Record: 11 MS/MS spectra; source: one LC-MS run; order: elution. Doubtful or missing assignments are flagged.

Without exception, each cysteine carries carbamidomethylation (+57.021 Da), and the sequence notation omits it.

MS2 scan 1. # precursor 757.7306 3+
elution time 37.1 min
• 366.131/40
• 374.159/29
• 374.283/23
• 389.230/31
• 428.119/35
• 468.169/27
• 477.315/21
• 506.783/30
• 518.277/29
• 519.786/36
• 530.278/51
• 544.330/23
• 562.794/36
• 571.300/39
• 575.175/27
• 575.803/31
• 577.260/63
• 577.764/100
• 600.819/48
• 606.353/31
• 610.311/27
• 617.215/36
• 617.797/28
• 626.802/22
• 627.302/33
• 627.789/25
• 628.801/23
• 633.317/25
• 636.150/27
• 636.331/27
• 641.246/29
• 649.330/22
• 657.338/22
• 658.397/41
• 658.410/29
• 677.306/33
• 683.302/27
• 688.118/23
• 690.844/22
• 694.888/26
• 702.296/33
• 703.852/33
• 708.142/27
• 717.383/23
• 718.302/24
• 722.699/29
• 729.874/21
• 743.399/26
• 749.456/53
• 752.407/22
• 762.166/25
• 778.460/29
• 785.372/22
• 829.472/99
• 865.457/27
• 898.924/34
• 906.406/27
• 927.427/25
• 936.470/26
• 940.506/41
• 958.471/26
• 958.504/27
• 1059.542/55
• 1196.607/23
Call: IIIHEK(carb)YNSATEGNDIALVK
Est. probability: 0.40
Fragment matches: int(NSAT) 374.159 | b6++ 389.230 | b4 477.315 | y10++ 530.278 | b9-NH3++ 562.794 | b9++ 571.300 | b5 606.353 | b11++ 657.338 | y6 658.410 | y8 829.472 | y9-H2O 940.506 | y9 958.504 | y10 1059.542

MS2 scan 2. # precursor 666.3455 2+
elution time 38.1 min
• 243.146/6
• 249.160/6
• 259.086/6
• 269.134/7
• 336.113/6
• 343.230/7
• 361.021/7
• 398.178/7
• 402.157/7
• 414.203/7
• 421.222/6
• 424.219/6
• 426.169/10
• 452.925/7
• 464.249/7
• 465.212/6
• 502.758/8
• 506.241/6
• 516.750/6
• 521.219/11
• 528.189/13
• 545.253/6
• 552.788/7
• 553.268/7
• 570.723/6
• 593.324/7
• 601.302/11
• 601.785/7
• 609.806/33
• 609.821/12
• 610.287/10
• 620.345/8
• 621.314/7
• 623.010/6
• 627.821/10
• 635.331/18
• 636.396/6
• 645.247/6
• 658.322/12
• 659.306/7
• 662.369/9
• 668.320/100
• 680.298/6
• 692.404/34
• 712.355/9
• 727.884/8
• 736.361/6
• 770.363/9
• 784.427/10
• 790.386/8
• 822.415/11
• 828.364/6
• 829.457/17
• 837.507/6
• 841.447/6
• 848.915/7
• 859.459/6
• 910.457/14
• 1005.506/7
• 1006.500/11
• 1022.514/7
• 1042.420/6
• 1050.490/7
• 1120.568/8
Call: none found

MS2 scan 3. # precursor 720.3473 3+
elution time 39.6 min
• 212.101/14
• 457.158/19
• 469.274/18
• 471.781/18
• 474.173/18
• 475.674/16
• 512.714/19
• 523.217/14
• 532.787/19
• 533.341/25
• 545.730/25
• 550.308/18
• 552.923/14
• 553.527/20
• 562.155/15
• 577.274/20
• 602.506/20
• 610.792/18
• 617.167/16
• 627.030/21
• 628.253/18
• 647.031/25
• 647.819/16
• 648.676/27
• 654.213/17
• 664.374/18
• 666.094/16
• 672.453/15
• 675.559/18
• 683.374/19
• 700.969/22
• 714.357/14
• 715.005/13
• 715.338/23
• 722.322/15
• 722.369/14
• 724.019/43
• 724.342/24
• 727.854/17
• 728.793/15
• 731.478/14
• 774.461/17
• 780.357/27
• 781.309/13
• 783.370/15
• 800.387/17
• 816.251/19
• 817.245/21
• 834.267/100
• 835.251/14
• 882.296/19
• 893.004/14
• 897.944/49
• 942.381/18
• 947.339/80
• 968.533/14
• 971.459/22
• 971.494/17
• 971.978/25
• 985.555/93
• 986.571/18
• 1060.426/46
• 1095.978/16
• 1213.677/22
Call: CHMSCSALLNPNLEKTIK(carb)
Est. probability: 0.20
Not ruled out: CHMSCSALLNPNLEK(carb)TIK - 0.20
Localization is not certain.
Fragment matches for the first candidate: b8++ 474.173 | y9++ 550.308 | y6 774.461 | b7-H2O 816.251 | b7 834.267 | b8 947.339 | y8-NH3 968.533 | y8 985.555 | b9 1060.426

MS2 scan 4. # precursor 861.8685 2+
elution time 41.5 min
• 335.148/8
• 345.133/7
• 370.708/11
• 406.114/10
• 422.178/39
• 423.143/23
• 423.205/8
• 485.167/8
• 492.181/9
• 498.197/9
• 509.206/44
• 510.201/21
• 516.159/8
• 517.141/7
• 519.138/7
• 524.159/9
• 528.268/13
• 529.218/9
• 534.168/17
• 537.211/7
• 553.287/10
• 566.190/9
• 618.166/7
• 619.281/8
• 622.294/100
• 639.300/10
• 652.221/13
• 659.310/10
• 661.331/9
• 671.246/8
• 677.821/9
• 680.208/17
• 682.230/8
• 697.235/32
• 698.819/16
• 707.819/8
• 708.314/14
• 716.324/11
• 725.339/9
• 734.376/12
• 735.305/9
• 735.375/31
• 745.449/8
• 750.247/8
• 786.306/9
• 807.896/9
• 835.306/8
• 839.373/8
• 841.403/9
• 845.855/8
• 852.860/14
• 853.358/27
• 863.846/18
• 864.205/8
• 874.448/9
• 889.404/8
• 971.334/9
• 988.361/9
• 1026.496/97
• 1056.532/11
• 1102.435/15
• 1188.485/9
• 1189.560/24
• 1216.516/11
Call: CMNQYYQILSSCR
Est. probability: 0.99
Fragment matches: y2 335.148 | b3 406.114 | y3 422.178 | y4-NH3 492.181 | y4 509.206 | b4-H2O 516.159 | b4-NH3 517.141 | b4 534.168 | int(MNQY) 537.211 | y5 622.294 | y10++ 659.310 | b5-NH3 680.208 | b5 697.235 | y11-NH3++ 707.819 | y11++ 716.324 | y6 735.375 | precursor-H2O++ 852.860 | precursor-NH3++ 853.358 | b7-NH3 971.334 | b7 988.361 | y8 1026.496 | y9 1189.560

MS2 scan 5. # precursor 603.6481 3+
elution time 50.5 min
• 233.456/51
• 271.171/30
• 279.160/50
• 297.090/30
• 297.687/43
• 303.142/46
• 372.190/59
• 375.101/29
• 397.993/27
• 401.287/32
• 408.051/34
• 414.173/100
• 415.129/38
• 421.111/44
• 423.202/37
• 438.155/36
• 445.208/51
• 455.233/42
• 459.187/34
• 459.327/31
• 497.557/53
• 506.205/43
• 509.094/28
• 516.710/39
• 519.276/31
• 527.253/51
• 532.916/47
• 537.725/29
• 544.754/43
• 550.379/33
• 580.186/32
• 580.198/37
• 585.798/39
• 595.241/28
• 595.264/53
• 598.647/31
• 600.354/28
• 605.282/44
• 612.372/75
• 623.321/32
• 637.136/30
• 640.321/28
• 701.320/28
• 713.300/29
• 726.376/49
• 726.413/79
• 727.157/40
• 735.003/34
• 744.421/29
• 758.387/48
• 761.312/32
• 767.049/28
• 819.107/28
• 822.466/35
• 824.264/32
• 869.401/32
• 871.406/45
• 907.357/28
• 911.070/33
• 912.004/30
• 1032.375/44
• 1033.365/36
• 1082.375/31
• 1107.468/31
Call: HEFILNDTLNQT(-h2o)IIR
Est. probability: 0.35
Fragment matches: y2-NH3 271.171 | y5-H2O++ 297.687 | b3 414.173 | y9-H2O++ 519.276 | b4 527.253 | y5 612.372 | y6 726.413 | y7-NH3 822.466 | b7 869.401

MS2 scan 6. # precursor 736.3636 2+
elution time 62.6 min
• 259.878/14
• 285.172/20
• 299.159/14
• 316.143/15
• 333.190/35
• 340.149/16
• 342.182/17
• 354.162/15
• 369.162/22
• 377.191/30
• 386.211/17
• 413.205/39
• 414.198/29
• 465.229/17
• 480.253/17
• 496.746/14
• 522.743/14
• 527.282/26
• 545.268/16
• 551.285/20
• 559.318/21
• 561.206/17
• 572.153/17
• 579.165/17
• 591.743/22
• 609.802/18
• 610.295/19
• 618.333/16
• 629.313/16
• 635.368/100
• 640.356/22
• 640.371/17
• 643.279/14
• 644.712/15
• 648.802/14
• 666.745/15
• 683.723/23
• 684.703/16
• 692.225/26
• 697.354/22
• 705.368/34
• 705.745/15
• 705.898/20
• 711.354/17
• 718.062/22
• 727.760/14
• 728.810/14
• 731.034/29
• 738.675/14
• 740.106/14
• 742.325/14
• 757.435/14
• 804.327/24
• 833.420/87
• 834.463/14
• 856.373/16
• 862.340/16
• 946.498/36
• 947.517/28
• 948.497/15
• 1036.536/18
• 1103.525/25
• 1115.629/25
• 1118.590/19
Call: unassigned

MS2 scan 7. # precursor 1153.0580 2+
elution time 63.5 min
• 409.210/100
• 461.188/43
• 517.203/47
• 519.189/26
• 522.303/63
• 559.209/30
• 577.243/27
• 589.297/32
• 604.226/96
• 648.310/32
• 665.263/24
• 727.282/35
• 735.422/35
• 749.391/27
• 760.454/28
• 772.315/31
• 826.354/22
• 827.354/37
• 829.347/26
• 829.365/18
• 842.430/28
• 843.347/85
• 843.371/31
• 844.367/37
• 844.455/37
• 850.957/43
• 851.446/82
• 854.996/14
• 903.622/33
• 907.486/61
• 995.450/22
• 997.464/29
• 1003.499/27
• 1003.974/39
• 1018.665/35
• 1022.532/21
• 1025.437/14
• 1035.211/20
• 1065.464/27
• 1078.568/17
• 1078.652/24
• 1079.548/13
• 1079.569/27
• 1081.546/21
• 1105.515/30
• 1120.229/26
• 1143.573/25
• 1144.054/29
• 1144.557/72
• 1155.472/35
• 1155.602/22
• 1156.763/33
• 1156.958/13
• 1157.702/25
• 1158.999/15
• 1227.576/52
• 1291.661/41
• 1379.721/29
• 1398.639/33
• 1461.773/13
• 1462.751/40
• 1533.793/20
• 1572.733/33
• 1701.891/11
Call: DAICGSPAAGLNVGN(deam)ATNVIFSR
Est. probability: 0.75
Fragment matches: b5 517.203 | y4 522.303 | y6 735.422 | b8 772.315 | y17-H2O++ 842.430 | b9 843.371 | y17++ 851.446 | y8 907.486 | b11-H2O 995.450 | y20++ 1003.499 | y9 1022.532 | y10 1079.548 | precursor-H2O++ 1144.054 | precursor-NH3++ 1144.557 | b15 1398.639 | y14 1462.751 | y15 1533.793 | y17 1701.891

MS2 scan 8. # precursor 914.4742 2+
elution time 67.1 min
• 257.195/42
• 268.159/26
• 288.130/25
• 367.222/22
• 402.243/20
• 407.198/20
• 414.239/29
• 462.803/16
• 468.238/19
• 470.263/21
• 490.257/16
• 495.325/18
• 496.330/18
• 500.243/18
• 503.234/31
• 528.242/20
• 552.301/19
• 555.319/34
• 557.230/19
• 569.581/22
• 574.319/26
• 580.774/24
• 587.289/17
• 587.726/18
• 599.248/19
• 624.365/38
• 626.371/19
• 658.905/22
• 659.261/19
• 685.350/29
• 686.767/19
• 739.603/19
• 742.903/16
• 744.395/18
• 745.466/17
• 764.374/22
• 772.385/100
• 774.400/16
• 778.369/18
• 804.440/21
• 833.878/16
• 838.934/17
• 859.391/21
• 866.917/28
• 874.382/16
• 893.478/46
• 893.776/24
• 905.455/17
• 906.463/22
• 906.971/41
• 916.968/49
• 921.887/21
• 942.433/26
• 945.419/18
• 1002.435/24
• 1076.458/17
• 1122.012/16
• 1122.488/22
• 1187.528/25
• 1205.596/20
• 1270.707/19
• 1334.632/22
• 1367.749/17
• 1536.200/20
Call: not identified

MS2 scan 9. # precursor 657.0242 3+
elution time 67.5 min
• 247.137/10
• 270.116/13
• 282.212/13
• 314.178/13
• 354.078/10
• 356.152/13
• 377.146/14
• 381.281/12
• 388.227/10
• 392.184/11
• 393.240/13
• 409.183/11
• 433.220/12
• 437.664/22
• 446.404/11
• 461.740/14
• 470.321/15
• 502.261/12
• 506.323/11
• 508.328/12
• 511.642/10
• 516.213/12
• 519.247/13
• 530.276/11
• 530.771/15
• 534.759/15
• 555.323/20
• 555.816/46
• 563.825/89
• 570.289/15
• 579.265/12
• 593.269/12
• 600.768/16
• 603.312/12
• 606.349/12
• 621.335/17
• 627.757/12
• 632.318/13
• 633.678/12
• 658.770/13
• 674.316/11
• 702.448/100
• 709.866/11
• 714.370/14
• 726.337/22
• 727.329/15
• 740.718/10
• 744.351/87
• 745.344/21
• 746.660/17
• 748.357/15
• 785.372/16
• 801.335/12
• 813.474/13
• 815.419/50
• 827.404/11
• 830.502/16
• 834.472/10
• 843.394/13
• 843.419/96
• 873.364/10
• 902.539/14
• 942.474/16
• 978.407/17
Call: PPSVFSEVPQAQPVLVFK
Est. probability: 0.60
Fragment matches: y3 393.240 | y4 506.323 | y10-NH3++ 555.323 | y10++ 563.825 | y6 702.448 | b7-H2O 726.337 | b7 744.351 | y7-NH3 813.474 | a8 815.419 | y7 830.502 | b8 843.419

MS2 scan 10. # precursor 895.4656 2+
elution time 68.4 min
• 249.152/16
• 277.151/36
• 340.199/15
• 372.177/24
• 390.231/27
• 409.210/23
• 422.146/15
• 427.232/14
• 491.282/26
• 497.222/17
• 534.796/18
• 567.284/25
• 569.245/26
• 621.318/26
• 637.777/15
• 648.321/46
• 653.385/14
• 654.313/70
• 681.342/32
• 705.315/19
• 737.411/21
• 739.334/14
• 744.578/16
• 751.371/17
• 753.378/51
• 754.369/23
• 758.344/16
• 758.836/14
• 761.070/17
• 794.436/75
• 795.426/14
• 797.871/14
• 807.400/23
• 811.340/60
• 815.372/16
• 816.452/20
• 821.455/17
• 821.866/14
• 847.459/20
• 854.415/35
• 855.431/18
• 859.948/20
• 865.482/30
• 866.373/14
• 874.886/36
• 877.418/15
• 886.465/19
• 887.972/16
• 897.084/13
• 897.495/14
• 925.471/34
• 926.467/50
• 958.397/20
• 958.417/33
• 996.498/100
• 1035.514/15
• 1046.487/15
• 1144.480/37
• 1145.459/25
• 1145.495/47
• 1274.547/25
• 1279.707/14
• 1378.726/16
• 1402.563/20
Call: AGPAAAELLAATVSTGFSR
Est. probability: 0.90
Fragment matches: y3 409.210 | y5 567.284 | y6 654.313 | b8 681.342 | y7 753.378 | b9 794.436 | b10-H2O 847.459 | y8 854.415 | y18++ 859.948 | b10 865.482 | precursor-H2O++ 886.465 | y9 925.471 | y10 996.498

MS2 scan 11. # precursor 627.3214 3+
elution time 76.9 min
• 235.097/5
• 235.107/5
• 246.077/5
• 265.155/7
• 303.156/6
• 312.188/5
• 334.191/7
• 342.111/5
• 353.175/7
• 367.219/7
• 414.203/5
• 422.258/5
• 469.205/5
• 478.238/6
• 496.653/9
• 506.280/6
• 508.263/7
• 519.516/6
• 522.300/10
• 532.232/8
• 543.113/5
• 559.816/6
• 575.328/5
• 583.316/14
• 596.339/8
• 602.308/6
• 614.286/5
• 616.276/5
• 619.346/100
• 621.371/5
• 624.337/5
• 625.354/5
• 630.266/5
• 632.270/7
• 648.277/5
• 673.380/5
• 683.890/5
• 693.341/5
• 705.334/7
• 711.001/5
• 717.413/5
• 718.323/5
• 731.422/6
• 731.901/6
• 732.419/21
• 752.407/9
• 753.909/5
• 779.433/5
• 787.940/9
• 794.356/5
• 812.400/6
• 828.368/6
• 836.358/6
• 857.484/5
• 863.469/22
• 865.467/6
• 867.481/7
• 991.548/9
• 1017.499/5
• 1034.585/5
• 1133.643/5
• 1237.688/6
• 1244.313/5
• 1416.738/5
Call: DFNPTATVK(carb)MLPTFVR
Est. probability: 0.40
Fragment matches: a2 235.107 | int(LPT) 312.188 | y4 522.300 | y5 619.346 | y13++ 752.407 | b8-H2O 828.368 | y7 863.469 | b9 1017.499 | y8 1034.585 | y9 1133.643

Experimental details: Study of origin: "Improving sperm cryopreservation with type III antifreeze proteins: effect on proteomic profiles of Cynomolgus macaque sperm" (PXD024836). Washed sperm were sonicated in lysis buffer, and protein was quantified by BCA and digested with trypsin. Peptides were separated on a 25 cm C18 column with a nanoElute UHPLC and analysed label-free on a timsTOF Pro in PASEF mode. Sample conditions: organism: Macaca fascicularis; material: sperm. For digestion, trypsin was used. These spectra were measured on timsTOF Pro.